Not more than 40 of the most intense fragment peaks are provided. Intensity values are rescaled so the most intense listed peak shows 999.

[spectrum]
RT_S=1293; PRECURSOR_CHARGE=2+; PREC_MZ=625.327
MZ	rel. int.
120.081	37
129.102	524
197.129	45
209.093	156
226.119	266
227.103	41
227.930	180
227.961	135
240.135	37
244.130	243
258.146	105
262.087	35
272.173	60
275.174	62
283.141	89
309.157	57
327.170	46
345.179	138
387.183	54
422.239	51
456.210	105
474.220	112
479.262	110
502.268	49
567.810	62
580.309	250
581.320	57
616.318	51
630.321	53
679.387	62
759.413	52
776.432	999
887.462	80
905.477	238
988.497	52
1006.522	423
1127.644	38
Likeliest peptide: DKTEPVTGFQK (0.99)
PTMs: none
Chemical formula: C55H88N14O19
Monoisotopic mass: 1248.6350 Da
Intensity explained: 83%
Bonds covered: 9 of 10
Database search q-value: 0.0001
Species: Heterocephalus glaber
Neutral mass: 1248.639 Da
Identified fragments:
| m/z | ion |
|---|---|
| 275.174 | y(2)+ +QK |
| 422.239 | y(3)+ +F |
| 479.262 | y(4)+ +G |
| 580.309 | y(5)+ +T |
| 679.387 | y(6)+ +V |
| 776.432 | y(7)+ +P |
| 905.477 | y(8)+ +E |
| 1006.522 | y(9)+ +T |
| 567.810 | y(10)++ +K |
| 244.130 | b(2)+ +DK |
| 345.179 | b(3)+ +T |
| 474.220 | b(4)+ +E |
| 129.102 | y(1)-H2O+ |
| 258.146 | y(2)-NH3+ |
| 759.413 | y(7)-NH3+ |
| 887.462 | y(8)-H2O+ |
| 988.497 | y(9)-H2O+ |
| 226.119 | b(2)-H2O+ |
| 227.103 | b(2)-NH3+ |
| 327.170 | b(3)-H2O+ |
| 456.210 | b(4)-H2O+ |
| 616.318 | prec-H2O++ |
| 197.129 | internal PV |
| 502.268 | internal PVTGF |
| 630.321 | internal PVTGFQ |
| 120.081 | imm(F) |

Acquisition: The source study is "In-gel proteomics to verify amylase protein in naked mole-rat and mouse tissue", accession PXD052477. The study covers Mus musculus and Heterocephalus glaber. Experimental condition: extract: in-gel tryptic digest. The proteins were cleaved with trypsin. Instrument = Orbitrap Exploris 480; fragmentation = HCD.